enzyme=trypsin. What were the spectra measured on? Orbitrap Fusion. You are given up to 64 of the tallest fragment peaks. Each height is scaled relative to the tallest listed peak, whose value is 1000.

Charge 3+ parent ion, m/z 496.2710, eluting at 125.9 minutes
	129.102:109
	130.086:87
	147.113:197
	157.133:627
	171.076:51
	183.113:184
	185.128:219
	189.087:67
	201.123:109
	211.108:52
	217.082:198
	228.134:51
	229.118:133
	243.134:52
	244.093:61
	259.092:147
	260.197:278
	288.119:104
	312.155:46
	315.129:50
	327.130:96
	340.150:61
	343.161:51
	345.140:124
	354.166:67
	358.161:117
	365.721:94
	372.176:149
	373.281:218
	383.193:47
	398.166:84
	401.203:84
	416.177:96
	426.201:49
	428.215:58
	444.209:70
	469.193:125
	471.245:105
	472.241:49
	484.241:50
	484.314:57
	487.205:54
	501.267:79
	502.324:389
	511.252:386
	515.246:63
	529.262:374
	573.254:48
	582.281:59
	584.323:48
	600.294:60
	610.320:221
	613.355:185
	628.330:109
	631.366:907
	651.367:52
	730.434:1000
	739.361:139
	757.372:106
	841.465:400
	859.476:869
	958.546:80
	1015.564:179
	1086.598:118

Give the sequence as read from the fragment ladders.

Precursor at m/z 496.2710 and 3+, hence neutral mass 1485.791 Da.

y series, read from the C-terminus, beginning at water plus a proton (19.018):
y1 147.113: +128.095 = K
y2 260.197: +113.084 = L/I
y3 373.281: +113.084 = L/I
y4 502.324: +129.043 = E
y5 631.366: +129.042 = E
y6 730.434: +99.068 = V
y7 859.476: +129.042 = E
y8 958.546: +99.070 = V
y9 1015.564: +57.018 = G
y10 1086.598: +71.034 = A
Gap from the last y ion to MH+: 400.20 = a gap of unknown composition

b series from the N-terminal end, starting value H+ (1.007):
b2 185.128: +184.121 = a gap that fits A + L/I (order open)
b4 401.203: +216.075 = a gap that fits C + L/I, or D + T, or E + S (order open)
b5 472.241: +71.038 = A
b6 529.262: +57.021 = G
b7 628.330: +99.068 = V
b8 757.372: +129.042 = E

These singly charged ions give only part of the sequence: [184.121 Da][216.075 Da]AGVEVEELLK. L is written for L/I.

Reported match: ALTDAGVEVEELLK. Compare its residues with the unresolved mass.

Gap 184.121 -> AL (184.121)
Gap 216.075 -> TD (216.075)
Whole peptide: calculated 1485.793 Da, measured 1485.791.

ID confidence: near certain, 99%
Ion assignments: y1-H2O (129.10), y1-NH3 (130.09), y1 (147.11), a2 (157.13), b2 (185.13), TD-CO internal (189.09), VE-CO internal (201.12), VE-H2O internal (211.11), TD internal (217.08), AGV internal (228.13), VE internal (229.12), EL internal (243.13), DAG internal (244.09), EE internal (259.09), y2 (260.20), TDA internal (288.12), EVE-H2O internal (340.15), DAGV internal (343.16), TDAG internal (345.14), EEL-H2O internal (354.17), EVE internal (358.16), y6 2+ (365.72), EEL internal (372.18), y3 (373.28), b4-H2O (383.19), b4 (401.20), VEEL internal (471.25), b5 (472.24), y4-H2O (484.31), EVEE internal (487.21), a6 (501.27), y4 (502.32), b6-H2O (511.25), b6 (529.26), b7-H2O (610.32), y5-H2O (613.36), b7 (628.33), y5 (631.37), y6 (730.43), b8-H2O (739.36), b8 (757.37), y7-H2O (841.47), y7 (859.48), y8 (958.55), y9 (1015.56), y10 (1086.60)